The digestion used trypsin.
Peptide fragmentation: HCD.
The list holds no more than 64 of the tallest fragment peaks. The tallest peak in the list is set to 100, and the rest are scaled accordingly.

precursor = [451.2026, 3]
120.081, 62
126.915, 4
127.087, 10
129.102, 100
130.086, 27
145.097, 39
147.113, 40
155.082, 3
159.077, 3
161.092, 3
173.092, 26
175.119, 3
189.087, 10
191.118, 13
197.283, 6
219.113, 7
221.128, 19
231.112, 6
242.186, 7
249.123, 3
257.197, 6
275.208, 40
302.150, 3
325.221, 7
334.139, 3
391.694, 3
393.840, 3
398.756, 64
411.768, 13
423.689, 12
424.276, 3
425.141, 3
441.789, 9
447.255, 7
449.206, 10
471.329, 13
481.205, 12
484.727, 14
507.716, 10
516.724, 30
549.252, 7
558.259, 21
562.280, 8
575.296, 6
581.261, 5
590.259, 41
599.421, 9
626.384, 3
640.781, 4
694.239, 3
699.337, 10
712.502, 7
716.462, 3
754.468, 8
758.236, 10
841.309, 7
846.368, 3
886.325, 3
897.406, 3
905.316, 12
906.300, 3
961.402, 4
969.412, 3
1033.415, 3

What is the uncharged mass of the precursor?
1350.586 Da, where the mass equals 3 times (m/z − 1.00728).

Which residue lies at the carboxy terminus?
It is lysine (K).

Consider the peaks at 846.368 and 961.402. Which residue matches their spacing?
The distance between the peaks is 115.034, which fits the residue mass of aspartate (D), 115.027.

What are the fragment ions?
  147.113 y(1) +K
  275.208 y(2) +K
  447.255 y(4) +GD
  562.280 y(5) +D
  699.337 y(6) +H
  846.368 y(7) +M(ox)
  423.689 y(7)^2
  961.402 y(8) +D
  481.205 y(8)^2
  516.724 y(9)^2 +A
  590.259 y(10)^2 +F
  393.840 y(10)^3
  640.781 y(11)^2 +T
  173.092 b(2) +AT
  129.102 y(1)-18
  130.086 y(1)-17
  257.197 y(2)-18
  391.694 y(7)-64^2
  897.406 y(8)-64
  449.206 y(8)-64^2
  484.727 y(9)-64^2
  507.716 y(9)-18^2
  558.259 y(10)-64^2
  155.082 b(2)-18
  302.150 b(3)-18
  145.097 a(2)
  191.118 internal FA-28
  219.113 internal FA
  221.128 internal TF-28
  231.112 internal TF-18
  249.123 internal TF
  334.139 internal FAD
  425.141 internal HDGD
  120.081 F immonium

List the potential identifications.
ATFADM(ox)HDGDKK
Confidence: 99%
Competing matches: none close